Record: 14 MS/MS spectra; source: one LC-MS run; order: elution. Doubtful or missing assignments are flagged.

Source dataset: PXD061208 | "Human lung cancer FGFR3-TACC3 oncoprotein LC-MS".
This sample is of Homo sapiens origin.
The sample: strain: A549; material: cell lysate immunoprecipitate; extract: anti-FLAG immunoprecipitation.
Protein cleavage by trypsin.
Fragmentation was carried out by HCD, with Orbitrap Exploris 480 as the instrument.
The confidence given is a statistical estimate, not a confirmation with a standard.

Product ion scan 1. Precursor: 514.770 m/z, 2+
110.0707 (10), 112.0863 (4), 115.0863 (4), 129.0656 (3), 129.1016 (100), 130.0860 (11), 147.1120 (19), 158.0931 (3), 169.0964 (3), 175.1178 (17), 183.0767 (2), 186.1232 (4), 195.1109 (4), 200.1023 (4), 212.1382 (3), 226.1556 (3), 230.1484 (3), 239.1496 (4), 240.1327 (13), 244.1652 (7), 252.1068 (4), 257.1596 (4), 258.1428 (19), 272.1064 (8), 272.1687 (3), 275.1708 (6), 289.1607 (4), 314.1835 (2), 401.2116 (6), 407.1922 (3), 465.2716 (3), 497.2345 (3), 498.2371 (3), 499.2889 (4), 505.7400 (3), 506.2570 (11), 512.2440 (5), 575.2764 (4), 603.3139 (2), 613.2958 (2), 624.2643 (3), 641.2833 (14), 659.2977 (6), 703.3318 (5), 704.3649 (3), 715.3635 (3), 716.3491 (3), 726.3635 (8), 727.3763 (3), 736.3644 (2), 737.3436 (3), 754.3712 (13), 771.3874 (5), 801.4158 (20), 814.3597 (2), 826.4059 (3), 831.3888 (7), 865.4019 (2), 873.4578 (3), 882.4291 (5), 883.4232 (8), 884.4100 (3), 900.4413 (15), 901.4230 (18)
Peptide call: KGQSEE[-18.0106]IQK
ID confidence: 45%
Alternatives: KGQSE[-18.0106]EIQK - 35%; KGQS[-18.0106]EEIQK - 10%
The site of the modification is ambiguous.
Organism: Homo sapiens
Assignments (best match): y1-H2O 129.1016, y1-NH3 130.0860, y1 147.1120, b2-NH3 169.0964, b2 186.1232, y2-H2O 257.1596, y2-NH3 258.1428, y2 275.1708, b3 314.1835, b4 401.2116, y4 499.2889, precursor-NH3 2+ 506.2570, b5-H2O 512.2440, a6 613.2958, b6-NH3 624.2643, b6 641.2833, y6 715.3635, b7-H2O 736.3644, b7-NH3 737.3436, b7 754.3712, y7-NH3 826.4059, b8-NH3 865.4019, b8 882.4291, y8-NH3 883.4232, y8 900.4413

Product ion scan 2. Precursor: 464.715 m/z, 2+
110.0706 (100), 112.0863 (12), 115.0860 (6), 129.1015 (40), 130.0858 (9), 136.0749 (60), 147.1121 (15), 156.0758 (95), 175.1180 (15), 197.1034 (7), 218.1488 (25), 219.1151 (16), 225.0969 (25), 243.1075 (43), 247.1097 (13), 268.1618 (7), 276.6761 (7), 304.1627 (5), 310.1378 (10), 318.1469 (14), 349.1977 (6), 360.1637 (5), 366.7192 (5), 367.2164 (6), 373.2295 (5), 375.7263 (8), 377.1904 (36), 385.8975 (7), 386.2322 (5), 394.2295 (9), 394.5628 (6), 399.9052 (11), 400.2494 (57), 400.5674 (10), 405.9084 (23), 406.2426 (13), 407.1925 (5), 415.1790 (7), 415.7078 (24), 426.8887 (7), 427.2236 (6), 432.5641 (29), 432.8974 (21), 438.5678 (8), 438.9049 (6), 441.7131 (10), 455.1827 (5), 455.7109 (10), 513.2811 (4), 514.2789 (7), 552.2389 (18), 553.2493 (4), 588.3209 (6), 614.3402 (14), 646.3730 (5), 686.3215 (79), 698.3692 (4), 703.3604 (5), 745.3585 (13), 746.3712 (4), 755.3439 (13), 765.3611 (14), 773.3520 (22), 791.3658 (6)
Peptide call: YGRPPDSH
ID confidence: 95%
Chemical formula: C40H57N13O13 | Organism: Homo sapiens
Assignments: H immonium 110.0706, R-NH3 immonium 112.0863, Y immonium 136.0749, y1 156.0758, y2-H2O 225.0969, y2 243.1075, int. PPD 310.1378, a3 349.1977, b3-NH3 360.1637, b3 377.1904, y4 455.1827, precursor-H2O 2+ 455.7109, y5 552.2389, b6 686.3215, a7 745.3585, b7-H2O 755.3439, y7 765.3611, b7 773.3520

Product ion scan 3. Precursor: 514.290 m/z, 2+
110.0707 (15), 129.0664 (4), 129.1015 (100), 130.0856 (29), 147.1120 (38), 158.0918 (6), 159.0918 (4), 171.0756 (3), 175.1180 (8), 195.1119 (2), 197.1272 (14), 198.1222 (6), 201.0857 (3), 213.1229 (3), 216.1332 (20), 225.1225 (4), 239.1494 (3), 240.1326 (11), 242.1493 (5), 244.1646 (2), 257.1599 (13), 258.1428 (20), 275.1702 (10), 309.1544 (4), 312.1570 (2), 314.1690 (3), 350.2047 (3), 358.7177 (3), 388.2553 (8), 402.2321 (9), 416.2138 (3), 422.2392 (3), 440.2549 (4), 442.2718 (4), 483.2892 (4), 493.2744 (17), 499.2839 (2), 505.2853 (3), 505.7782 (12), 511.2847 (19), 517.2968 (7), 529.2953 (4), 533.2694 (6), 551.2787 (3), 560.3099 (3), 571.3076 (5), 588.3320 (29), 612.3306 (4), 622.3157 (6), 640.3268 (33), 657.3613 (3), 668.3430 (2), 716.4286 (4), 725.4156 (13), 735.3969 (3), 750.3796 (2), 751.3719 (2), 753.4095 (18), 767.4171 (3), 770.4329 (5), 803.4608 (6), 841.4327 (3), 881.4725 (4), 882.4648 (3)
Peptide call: [-18.0106]-ELSKAEIQK
ID confidence: 75%
Assignments: y1-H2O 129.1015, y1-NH3 130.0856, y1 147.1120, a2 197.1272, int. SK-H2O 198.1222, int. AE 201.0857, int. SK 216.1332, b2 225.1225, int. IQ 242.1493, y2-H2O 257.1599, y2-NH3 258.1428, y2 275.1702, b3 312.1570, int. AEI 314.1690, y6-NH3 2+ 350.2047, y6 2+ 358.7177, y3 388.2553, y7 2+ 402.2321, int. SKAE 416.2138, b4-H2O 422.2392, b4 440.2549, a5 483.2892, b5-H2O 493.2744, y4-H2O 499.2839, precursor-H2O 2+ 505.2853, precursor-NH3 2+ 505.7782, b5 511.2847, y4 517.2968, y5-NH3 571.3076, y5 588.3320, a6 612.3306, b6-H2O 622.3157, b6 640.3268, y6 716.4286, a7 725.4156, b7-H2O 735.3969, b7 753.4095, y7 803.4608, b8 881.4725

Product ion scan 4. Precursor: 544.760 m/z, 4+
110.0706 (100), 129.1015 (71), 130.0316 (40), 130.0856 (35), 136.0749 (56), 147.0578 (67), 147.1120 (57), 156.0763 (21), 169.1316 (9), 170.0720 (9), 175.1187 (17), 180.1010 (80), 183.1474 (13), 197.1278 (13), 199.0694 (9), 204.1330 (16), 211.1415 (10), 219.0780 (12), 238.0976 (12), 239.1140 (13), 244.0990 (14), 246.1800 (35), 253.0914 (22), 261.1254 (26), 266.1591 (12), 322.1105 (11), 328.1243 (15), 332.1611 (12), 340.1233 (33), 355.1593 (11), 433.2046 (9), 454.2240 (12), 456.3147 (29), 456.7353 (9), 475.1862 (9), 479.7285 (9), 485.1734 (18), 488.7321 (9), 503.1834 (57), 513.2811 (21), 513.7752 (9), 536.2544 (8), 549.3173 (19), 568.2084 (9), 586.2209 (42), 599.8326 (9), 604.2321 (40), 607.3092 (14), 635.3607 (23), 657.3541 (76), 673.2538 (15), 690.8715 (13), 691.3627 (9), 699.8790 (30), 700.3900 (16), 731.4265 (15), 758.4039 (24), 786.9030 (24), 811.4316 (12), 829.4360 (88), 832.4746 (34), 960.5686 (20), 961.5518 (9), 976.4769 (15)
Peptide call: HN[+0.9840]SYTC[+71.0371]EATHKTSTSPIVK
ID confidence: 90%
Assignments: H immonium 110.0706, y1-H2O 129.1015, y1-NH3 130.0856, Y immonium 136.0749, y1 147.1120, int. PI-CO 183.1474, int. PI 211.1415, int. TH 239.1140, y2 246.1800, b2 253.0914, int. HK 266.1591, b3-H2O 322.1105, b3 340.1233, y4 456.3147, b4-H2O 485.1734, b4 503.1834, y10 2+ 549.3173, int. YTC[+71.0371]E 568.2084, b5-H2O 586.2209, b5 604.2321, y12 2+ 635.3607, y13-H2O 2+ 690.8715, y13-NH3 2+ 691.3627, y13 2+ 699.8790, y7 731.4265, y14 2+ 786.9030, y8 832.4746, y9 960.5686

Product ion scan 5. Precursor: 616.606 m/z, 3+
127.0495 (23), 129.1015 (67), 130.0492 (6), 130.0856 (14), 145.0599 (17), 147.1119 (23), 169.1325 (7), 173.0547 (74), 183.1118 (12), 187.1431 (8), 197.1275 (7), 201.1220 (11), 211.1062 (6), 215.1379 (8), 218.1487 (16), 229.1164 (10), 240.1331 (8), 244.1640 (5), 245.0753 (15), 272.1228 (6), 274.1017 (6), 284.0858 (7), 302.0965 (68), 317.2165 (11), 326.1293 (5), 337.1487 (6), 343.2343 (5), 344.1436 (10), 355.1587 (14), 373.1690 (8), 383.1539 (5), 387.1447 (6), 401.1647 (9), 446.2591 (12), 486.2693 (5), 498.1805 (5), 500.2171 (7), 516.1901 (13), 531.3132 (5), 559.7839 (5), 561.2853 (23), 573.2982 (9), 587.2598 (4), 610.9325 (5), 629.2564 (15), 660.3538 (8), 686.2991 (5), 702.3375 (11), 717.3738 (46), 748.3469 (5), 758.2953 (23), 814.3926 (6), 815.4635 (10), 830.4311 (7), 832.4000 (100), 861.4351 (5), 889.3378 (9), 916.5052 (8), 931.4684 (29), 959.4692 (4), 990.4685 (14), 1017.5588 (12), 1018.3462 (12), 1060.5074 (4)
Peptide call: M[+15.9949]QE[-18.0106]IEEMEKESGPGQK
ID confidence: 25%
Alternatives: M[+15.9949]QEIE[-18.0106]EMEKESGPGQK - 10%
The site of the modification is ambiguous.
Assignments (best match): y1-H2O 129.1015, y1-NH3 130.0856, y1 147.1119, y5 486.2693, b4 500.2171, y6 573.2982, precursor-NH3 3+ 610.9325, b5 629.2564, y7 702.3375, b6 758.2953, y8 830.4311, b7 889.3378, y9 959.4692

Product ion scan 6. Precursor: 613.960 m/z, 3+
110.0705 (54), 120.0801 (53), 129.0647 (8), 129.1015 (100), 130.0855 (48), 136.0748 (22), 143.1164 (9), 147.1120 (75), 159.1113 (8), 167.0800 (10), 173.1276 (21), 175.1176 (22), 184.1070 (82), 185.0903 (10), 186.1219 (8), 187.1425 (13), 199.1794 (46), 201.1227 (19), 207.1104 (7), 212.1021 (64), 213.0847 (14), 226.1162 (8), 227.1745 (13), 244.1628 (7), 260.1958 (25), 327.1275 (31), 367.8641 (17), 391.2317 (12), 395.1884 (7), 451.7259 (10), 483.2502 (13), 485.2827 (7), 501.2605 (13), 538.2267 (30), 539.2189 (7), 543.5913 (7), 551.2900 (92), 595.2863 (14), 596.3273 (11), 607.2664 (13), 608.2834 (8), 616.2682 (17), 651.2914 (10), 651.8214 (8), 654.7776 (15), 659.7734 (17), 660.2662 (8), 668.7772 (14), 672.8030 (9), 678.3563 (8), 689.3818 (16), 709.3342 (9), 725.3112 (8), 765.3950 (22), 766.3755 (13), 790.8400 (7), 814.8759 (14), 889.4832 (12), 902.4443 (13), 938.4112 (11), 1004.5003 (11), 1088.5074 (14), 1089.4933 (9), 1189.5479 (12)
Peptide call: QT[-18.0106]PNDLTGEHSC[+71.0371]IMLK
ID confidence: 35%
Assignments: H immonium 110.0705, y1-H2O 129.1015, y1-NH3 130.0855, y1 147.1120, a2 184.1070, b2 212.1021, y2 260.1958, int. PND 327.1275, y3 391.2317, y7 2+ 451.7259, b5 538.2267, y14 3+ 543.5913, y10 2+ 595.2863, precursor-NH3 3+ 608.2834, b6 651.2914, y11 2+ 651.8214, b12-H2O 2+ 659.7734, b12-NH3 2+ 660.2662, b12 2+ 668.7772, y5 678.3563, y12 2+ 709.3342, b13 2+ 725.3112, y6 765.3950, y13 2+ 766.3755, b14 2+ 790.8400, y14 2+ 814.8759, y7 902.4443, b9 938.4112, y9 1088.5074, y10 1189.5479

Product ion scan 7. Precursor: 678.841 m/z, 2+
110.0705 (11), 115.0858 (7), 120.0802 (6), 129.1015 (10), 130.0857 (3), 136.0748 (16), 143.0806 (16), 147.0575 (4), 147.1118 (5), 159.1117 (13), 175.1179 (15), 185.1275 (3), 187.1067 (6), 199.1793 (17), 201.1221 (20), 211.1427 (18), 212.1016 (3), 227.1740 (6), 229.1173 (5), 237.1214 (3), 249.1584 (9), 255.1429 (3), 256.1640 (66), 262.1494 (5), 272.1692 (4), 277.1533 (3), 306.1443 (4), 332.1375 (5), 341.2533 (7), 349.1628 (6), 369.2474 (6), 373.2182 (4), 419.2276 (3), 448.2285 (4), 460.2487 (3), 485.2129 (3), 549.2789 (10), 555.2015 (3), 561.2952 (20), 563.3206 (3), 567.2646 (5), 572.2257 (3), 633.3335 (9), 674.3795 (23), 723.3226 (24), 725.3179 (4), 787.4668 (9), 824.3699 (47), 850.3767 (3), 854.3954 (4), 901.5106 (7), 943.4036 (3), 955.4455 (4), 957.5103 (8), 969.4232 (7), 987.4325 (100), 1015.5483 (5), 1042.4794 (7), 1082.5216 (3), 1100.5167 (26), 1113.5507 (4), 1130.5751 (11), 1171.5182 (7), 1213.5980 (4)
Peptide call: AALIYTC[+71.0371]TVC[+71.0371]R at M+1
ID confidence: 90%
Organism: Homo sapiens
Assignments: a2 115.0858, Y immonium 136.0748, b2 143.0806, y1 175.1179, int. AL 185.1275, int. LI-CO 199.1793, int. TV 201.1221, int. LI 227.1740, int. IY-CO 249.1584, b3 256.1640, int. IY 277.1533, y2-NH3 332.1375, a4 341.2533, y2 349.1628, b4 369.2474, y3 448.2285, y7-H2O 2+ 485.2129, y4 549.2789, y5 723.3226, y6 824.3699, y7-H2O 969.4232, y7 987.4325, y8 1100.5167, y9 1213.5980

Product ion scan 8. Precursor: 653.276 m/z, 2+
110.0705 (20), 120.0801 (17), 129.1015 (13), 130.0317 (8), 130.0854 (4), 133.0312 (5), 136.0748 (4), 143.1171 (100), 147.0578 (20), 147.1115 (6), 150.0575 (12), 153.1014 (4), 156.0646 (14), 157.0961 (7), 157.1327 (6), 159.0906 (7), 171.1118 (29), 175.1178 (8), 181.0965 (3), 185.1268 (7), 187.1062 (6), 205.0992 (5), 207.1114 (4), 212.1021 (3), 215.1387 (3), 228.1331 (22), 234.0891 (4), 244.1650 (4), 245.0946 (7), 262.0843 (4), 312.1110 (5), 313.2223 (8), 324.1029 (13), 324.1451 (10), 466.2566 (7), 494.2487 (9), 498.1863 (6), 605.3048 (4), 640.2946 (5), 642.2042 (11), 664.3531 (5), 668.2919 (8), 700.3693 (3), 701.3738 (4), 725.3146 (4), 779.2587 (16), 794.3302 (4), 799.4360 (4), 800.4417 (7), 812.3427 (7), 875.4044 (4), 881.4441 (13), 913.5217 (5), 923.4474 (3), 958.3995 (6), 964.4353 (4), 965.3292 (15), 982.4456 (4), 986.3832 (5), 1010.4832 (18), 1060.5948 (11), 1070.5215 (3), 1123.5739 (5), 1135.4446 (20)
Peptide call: AVGIWHC[+71.0371]GSC[+71.0371]M
ID confidence: 85%
Organism: Homo sapiens
Assignments: H immonium 110.0705, int. VG-CO 129.1015, a2 143.1171, y1 150.0575, b2-H2O 153.1014, int. VG 157.0961, W immonium 159.0906, b2 171.1118, b3 228.1331, int. SC[+71.0371]-CO 234.0891, int. SC[+71.0371] 262.0843, int. HC[+71.0371] 312.1110, y2 324.1029, int. WH 324.1451, int. GIWH 494.2487, int. WHC[+71.0371] 498.1863, y5 642.2042, b6 664.3531, y6 779.2587, b9-H2O 964.4353, y7 965.3292, b9 982.4456, y9 1135.4446

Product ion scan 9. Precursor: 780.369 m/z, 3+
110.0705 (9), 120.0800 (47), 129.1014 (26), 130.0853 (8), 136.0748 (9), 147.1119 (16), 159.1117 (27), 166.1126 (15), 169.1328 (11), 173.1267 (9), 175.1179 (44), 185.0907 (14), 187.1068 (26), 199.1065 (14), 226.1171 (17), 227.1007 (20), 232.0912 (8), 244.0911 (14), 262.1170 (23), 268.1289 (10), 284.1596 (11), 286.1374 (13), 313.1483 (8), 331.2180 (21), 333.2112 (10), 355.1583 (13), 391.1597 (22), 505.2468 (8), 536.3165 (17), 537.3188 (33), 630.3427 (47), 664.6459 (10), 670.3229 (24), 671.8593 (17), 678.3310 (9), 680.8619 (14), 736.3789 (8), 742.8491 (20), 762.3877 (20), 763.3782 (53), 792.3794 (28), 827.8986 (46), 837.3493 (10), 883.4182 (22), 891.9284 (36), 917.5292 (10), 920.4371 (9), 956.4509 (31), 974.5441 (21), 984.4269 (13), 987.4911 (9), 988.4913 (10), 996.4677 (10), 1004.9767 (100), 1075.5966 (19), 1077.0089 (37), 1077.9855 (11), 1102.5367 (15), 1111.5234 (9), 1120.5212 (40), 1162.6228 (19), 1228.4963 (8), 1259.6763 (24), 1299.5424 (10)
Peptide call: no confident match

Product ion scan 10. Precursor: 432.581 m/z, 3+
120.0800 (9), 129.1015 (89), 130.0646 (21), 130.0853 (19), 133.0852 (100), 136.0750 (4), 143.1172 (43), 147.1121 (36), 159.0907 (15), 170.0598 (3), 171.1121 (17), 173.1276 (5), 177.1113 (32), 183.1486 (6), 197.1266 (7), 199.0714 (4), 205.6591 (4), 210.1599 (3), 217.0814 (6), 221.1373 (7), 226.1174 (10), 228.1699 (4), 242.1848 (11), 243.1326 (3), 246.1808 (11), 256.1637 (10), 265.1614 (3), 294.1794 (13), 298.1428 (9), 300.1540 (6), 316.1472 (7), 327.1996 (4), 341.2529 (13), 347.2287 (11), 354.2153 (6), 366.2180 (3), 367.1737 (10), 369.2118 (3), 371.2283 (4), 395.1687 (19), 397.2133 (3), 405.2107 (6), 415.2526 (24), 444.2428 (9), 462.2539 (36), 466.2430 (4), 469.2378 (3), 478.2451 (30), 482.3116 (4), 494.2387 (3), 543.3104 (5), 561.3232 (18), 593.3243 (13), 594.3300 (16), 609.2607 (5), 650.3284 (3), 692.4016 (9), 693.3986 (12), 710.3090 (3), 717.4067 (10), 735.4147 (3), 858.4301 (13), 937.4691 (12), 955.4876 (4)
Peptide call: unidentified

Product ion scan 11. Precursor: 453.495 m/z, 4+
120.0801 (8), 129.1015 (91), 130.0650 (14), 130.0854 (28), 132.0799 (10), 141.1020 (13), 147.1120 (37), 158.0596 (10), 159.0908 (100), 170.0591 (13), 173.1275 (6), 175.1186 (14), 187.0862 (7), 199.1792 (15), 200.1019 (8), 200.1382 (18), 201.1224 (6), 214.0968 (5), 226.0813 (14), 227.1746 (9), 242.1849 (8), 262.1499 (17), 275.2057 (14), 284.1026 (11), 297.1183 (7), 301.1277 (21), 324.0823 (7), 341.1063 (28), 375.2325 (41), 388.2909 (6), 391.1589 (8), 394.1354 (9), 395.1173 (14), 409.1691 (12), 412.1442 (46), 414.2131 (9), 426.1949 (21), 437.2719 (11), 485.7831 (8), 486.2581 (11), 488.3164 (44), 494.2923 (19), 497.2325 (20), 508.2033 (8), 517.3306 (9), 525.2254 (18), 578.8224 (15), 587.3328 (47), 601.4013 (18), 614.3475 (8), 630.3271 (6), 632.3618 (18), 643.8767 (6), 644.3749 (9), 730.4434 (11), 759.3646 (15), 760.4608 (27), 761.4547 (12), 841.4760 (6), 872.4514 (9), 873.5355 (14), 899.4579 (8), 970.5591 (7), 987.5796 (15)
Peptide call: AQN[-17.0265]DLIWNIKDELKK
ID confidence: 70%
Assignments: y1-H2O 129.1015, y1-NH3 130.0854, y1 147.1120, W immonium 159.0908, int. LI-CO 199.1792, b2 200.1019, int. QN[-17.0265] 226.0813, int. LI 227.1746, int. IK 242.1849, y2 275.2057, b3 297.1183, int. WN 301.1277, int. QN[-17.0265]D 341.1063, y3 388.2909, b4-H2O 394.1354, b4-NH3 395.1173, b4 412.1442, int. IWN 414.2131, y7 2+ 437.2719, y8-NH3 2+ 485.7831, y8 2+ 494.2923, a5 497.2325, b5-NH3 508.2033, y4 517.3306, b5 525.2254, y9-NH3 2+ 578.8224, y9 2+ 587.3328, y5-H2O 614.3475, y5 632.3618, y10 2+ 643.8767, y10 2+ 13C 644.3749, y7 873.5355, y8-NH3 970.5591, y8 987.5796

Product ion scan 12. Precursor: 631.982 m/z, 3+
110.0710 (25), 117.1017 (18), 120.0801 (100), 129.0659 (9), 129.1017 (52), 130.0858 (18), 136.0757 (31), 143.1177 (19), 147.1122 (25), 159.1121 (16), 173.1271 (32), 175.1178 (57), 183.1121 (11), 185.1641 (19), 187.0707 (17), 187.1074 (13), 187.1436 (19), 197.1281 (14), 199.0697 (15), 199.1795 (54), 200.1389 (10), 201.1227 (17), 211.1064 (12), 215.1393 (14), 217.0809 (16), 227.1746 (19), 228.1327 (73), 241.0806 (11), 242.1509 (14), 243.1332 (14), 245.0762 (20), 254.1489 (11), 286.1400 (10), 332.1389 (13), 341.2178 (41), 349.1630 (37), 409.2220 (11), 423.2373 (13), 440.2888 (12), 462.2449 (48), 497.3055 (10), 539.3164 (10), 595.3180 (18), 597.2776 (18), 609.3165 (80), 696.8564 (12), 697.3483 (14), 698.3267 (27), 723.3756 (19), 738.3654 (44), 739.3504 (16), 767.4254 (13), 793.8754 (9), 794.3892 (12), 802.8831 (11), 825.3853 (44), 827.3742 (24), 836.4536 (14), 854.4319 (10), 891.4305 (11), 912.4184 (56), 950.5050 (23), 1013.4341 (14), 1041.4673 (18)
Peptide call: VPGVTAIELGEETC[+71.0371]TFR at M+1
ID confidence: 90%
Organism: Homo sapiens
Assignments: F immonium 120.0801, y1 175.1178, b2 197.1281, b3 254.1489, y3 423.2373, y4 597.2776, y5 698.3267, b8 767.4254, y6 827.3742, y8 1013.4341

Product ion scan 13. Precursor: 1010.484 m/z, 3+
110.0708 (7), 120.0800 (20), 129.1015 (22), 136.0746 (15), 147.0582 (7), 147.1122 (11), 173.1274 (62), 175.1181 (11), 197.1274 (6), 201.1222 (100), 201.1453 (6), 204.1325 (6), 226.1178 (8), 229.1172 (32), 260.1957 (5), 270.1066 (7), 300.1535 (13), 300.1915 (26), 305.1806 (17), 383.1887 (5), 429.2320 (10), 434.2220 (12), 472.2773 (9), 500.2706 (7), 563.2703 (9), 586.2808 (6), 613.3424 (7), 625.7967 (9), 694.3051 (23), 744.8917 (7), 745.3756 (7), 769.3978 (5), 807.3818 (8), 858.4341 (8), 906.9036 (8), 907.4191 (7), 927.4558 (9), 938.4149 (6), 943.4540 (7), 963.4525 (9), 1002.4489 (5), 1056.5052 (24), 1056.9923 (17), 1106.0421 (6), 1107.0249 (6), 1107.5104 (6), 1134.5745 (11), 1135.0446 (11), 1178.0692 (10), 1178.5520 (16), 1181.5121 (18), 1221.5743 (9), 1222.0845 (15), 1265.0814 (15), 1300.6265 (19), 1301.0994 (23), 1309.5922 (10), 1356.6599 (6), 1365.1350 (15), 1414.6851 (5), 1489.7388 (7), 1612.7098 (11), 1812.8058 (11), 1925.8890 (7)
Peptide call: SLVEASSSGVSVLSLC[+71.0371]EKGDAMIMEETGK at M+1
ID confidence: 90%
Organism: Homo sapiens
Assignments: y1-H2O 129.1015, y1 147.1122, a2 173.1274, b2 201.1222, y2 204.1325, int. VE 229.1172, int. VEA 300.1535, b3 300.1915, y3 305.1806, b4 429.2320, y4 434.2220, a5 472.2773, b5 500.2706, y5 563.2703, y6 694.3051, y7 807.3818, y16 2+ 906.9036, y8 938.4149, y17 2+ 963.4525, y19 2+ 1056.5052, y20 2+ 1106.0421, y22 2+ 1178.0692, y11 1181.5121, y23 2+ 1221.5743, y23 2+ 13C 1222.0845, y24 2+ 1265.0814, y25 2+ 1300.6265, y12 1309.5922, y26 2+ 1365.1350, y27 2+ 1414.6851, y14 1612.7098, y16 1812.8058, y17 1925.8890

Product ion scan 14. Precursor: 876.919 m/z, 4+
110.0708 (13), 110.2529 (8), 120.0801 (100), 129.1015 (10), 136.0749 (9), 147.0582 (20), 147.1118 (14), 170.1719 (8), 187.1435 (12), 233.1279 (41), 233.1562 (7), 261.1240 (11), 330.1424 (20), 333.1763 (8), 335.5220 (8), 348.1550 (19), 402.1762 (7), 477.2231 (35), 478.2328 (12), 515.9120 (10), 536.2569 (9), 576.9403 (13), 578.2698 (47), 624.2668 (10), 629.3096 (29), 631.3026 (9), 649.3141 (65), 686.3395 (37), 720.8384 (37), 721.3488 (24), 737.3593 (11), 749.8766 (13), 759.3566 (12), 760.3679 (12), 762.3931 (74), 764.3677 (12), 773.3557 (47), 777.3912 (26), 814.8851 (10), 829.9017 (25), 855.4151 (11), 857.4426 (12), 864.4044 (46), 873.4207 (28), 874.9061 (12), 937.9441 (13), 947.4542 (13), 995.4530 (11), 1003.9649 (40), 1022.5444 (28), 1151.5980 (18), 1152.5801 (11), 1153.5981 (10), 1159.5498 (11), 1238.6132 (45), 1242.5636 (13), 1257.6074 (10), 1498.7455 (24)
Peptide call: PSHLVDAHTAEVNC[+71.0371]LSFNPYSEFILATGSADK
ID confidence: 90%
Organism: Homo sapiens
Assignments: H immonium 110.0708, F immonium 120.0801, y1-H2O 129.1015, Y immonium 136.0749, y1 147.1118, int. PY-CO 233.1279, int. PY 261.1240, int. PYS-H2O 330.1424, y3 333.1763, int. PYS 348.1550, int. NC[+71.0371]L 402.1762, y5 477.2231, b14 3+ 515.9120, y6 578.2698, int. PYSEF 624.2668, b12 2+ 629.3096, y7-H2O 631.3026, y7 649.3141, b13 2+ 686.3395, y14 2+ 749.8766, y8 762.3931, b14-H2O 2+ 764.3677, b14 2+ 773.3557, b15 2+ 829.9017, b8 857.4426, b16-H2O 2+ 864.4044, b16 2+ 873.4207, b17-H2O 2+ 937.9441, b18-NH3 2+ 995.4530, b18 2+ 1003.9649, y10 1022.5444, y11 1151.5980, y12 1238.6132, b12 1257.6074, y14 1498.7455